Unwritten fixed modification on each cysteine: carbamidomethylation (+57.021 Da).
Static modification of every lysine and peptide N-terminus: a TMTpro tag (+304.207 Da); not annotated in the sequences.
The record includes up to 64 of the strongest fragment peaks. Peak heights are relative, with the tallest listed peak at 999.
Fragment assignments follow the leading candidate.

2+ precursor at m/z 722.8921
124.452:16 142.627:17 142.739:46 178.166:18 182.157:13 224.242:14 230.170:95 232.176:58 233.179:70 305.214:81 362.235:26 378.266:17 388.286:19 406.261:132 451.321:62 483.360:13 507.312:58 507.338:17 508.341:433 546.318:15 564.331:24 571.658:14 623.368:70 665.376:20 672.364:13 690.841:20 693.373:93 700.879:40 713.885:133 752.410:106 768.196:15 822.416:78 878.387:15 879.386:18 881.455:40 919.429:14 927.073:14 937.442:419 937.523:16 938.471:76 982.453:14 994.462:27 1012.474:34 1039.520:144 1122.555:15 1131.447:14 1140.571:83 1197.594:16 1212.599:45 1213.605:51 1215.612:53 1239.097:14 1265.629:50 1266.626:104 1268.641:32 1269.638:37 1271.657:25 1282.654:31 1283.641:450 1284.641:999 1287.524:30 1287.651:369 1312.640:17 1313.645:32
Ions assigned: 451.321 [y1+ +K], 508.341 [y2+ +G], 623.368 [y3+ +N(deam)], 752.410 [y4+ +E], 881.455 [y5+ +E], 938.471 [y6+ +G], 1039.520 [y7+ +T], 406.261 [b1+ +T], 507.312 [b2+ +T], 564.331 [b3+ +G], 693.373 [b4+ +E], 822.416 [b5+ +E], 937.442 [b6+ +N(deam)], 994.462 [b7+ +G], 546.318 [b3-H2O+], 919.429 [b6-H2O+], 378.266 [a1+], 665.376 [a4+], 713.885 [parent-H2O++], 305.214 [cleaved tag]
What it could be:
- TTGEEN(deam)GK (99%)
Elemental formula: C48[13C]14H103N11[15N]4O23; Mass error: -0.4 ppm; Explained intensity: 40%; Backbone bonds with an ion: 7 of 7

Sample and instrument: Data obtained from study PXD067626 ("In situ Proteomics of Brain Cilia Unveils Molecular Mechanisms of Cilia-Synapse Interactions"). Species of origin: Mus musculus. Sample details: extract: streptavidin-enriched biotinylated proteins; fraction: fraction 1. Enzymatic digestion was performed using trypsin. Peptides were fragmented with HCD.